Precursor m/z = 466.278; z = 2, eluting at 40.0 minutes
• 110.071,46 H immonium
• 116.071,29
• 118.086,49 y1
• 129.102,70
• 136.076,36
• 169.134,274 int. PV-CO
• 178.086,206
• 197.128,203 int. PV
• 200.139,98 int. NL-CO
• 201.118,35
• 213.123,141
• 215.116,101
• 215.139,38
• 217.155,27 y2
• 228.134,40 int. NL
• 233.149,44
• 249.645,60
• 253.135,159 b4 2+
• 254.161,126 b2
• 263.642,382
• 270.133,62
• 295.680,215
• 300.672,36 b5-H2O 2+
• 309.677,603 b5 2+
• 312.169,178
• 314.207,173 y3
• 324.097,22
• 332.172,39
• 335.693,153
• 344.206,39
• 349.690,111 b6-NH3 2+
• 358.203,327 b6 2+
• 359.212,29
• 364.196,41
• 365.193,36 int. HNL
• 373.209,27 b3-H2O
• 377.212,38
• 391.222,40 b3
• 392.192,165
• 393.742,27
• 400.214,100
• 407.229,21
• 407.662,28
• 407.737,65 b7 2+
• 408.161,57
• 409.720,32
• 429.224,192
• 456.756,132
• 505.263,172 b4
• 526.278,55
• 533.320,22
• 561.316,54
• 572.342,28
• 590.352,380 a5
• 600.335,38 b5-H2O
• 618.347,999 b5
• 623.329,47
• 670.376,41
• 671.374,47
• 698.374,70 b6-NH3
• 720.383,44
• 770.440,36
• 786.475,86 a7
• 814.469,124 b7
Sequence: RPHNLPVV
Confidence: almost certain
PTMs: none | Elemental formula: C42H70N14O10 | Theoretical neutral mass: 930.5399 Da | Explained intensity: 58% | Cleavages seen: 6 of 7 | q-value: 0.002 | Taxon: Homo sapiens | Stretches of unproven order: R1-P2

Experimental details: Source organism: Homo sapiens. Experimental condition: extract: HLA-I bound peptides (immunoprecipitation). Digestion protocol: none (no protease). Instrument = Orbitrap Fusion Lumos; fragmentation = HCD.